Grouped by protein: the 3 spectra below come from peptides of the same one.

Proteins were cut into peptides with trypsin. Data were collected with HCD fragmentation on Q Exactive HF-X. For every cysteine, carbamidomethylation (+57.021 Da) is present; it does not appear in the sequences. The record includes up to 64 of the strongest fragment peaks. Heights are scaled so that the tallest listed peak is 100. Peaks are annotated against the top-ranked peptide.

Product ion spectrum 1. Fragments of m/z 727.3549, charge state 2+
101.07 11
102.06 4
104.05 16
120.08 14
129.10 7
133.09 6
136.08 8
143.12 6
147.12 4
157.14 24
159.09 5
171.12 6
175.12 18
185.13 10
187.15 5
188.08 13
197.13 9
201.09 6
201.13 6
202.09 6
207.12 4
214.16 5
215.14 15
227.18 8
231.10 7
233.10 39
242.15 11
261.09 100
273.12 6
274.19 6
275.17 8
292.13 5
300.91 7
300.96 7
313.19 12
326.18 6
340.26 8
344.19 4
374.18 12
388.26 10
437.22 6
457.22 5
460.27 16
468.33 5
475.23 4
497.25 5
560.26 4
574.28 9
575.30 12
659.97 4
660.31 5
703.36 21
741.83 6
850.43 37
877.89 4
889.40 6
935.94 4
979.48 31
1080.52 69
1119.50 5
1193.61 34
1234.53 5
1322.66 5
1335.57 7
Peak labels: 101.07 Q immonium | 102.06 E immonium | 104.05 M immonium | 120.08 F immonium | 159.09 W immonium | 175.12 y1 | 187.15 int. IT-CO | 197.13 int. IT-H2O | 215.14 int. IT | 231.10 int. TE | 233.10 a2 | 261.09 b2 | 274.19 y2 | 326.18 int. EIT-H2O | 344.19 int. EIT | 374.18 b3 | 457.22 b4-H2O | 460.27 y3 | 475.23 b4 | 575.30 y4 | 703.36 y5 | 850.43 y6 | 979.48 y7 | 1080.52 y8 | 1193.61 y9 | 1322.66 y10
Proposed peptides:
#1 MEITEFQDWVR (high)

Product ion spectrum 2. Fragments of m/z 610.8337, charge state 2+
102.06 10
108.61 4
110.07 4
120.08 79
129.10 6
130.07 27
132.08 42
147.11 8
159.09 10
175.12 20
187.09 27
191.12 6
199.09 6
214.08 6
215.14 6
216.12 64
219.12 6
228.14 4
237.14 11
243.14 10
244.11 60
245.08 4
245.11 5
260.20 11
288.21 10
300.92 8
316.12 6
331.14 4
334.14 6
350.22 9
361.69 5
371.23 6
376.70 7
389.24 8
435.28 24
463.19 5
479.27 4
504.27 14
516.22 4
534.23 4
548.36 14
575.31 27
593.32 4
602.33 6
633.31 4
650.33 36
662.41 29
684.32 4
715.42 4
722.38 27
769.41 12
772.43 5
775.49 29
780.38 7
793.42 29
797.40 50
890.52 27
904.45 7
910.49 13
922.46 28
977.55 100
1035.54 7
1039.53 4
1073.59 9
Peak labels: 120.08 F immonium | 159.09 W immonium | 175.12 y1 | 216.12 a2 | 228.14 int. LN | 244.11 b2 | 288.21 y2 | 331.14 b3 | 435.28 y3 | 548.36 y4 | 662.41 y5 | 775.49 y6 | 890.52 y7 | 977.55 y8
Proposed peptides:
#1 GWSDLNIFIR (high)
Probable co-eluting peptide: VHIENGFIEAFADELK (3+, m/z 611.32): 147.11 y1 | 237.14 b2 | 260.20 y2 | 350.22 b3 | 389.24 y3 | 479.27 b4 | 504.27 y4 | 575.31 y5 | 650.33 b6 | 722.38 y6 | 793.42 y7 | 797.40 b7 | 910.49 b8 | 922.46 y8 | 1035.54 y9 | 1039.53 b9

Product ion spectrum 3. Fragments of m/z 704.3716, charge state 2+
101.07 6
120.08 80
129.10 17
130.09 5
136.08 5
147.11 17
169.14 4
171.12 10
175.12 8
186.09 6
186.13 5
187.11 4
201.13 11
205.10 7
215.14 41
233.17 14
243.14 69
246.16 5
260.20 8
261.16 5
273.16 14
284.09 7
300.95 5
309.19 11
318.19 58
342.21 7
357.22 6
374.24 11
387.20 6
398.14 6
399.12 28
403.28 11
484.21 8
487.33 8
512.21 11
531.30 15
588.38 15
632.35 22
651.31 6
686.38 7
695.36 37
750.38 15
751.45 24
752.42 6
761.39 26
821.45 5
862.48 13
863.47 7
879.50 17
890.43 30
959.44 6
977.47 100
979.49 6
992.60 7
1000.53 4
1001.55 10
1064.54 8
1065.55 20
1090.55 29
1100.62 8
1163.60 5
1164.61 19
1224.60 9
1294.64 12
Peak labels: 120.08 F immonium | 171.12 b2 | 175.12 y1 | 201.13 int. LS | 205.10 int. GF | 233.17 int. FL-CO | 246.16 y2 | 261.16 int. FL | 318.19 b3 | 531.30 y5 | 632.35 y6 | 695.36 p-H2O++ | 761.39 y7 | 890.43 y8 | 977.47 y9 | 1090.55 y10 | 1294.64 y12
Proposed peptides:
#1 IGFLSEETGEVAR (high)
Probable co-eluting peptide: QGDDLQYTLNLK (2+, m/z 704.36): 147.11 y1 | 186.09 b2 | 260.20 y2 | 374.24 y3 | 487.33 y4 | 588.38 y5 | 751.45 y6 | 879.50 y7

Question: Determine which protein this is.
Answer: MazG-like family protein (RAK27_14295, A0AAW9JW59, Carnobacterium maltaromaticum).

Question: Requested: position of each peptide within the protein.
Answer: MEITEFQDWVR (1-11), GWSDLNIFIR (18-27), IGFLSEETGEVAR (28-40).

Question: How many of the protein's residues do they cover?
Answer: The covered part amounts to 34 of 106 residues (32%).